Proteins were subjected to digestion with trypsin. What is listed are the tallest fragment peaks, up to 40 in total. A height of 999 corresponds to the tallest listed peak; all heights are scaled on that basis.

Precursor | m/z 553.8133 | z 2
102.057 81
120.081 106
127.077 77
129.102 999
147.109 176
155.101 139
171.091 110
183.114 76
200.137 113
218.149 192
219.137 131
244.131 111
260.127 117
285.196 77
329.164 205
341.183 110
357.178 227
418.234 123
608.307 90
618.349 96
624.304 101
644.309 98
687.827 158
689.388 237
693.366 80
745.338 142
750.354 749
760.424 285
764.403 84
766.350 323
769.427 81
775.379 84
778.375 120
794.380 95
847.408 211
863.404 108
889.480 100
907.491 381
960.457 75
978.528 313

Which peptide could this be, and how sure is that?
KAFAATVAEAK
Conf.: 0.99

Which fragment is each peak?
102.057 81 unknown
120.081 106 imm F
127.077 77 unknown
129.102 999 y1-18
147.109 176 unknown
155.101 139 unknown
171.091 110 unknown
183.114 76 b2-17
200.137 113 b2
218.149 192 y2
219.137 131 unknown
244.131 111 int AAT
260.127 117 unknown
285.196 77 unknown
329.164 205 unknown
341.183 110 unknown
357.178 227 unknown
418.234 123 y4
608.307 90 unknown
618.349 96 y6
624.304 101 unknown
644.309 98 unknown
687.827 158 unknown
689.388 237 b7
693.366 80 unknown
745.338 142 unknown
750.354 749 unknown
760.424 285 b8
764.403 84 unknown
766.350 323 unknown
769.427 81 unknown
775.379 84 unknown
778.375 120 unknown
794.380 95 unknown
847.408 211 unknown
863.404 108 unknown
889.480 100 b9
907.491 381 y9
960.457 75 unknown
978.528 313 y10

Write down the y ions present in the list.
y2, y4, y6, y9 and y10.

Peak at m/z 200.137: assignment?
m/z 200.137 is identified as b2, representing the first 2 residues (KA), charge 1+.

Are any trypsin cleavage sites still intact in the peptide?
1 altogether: after K1.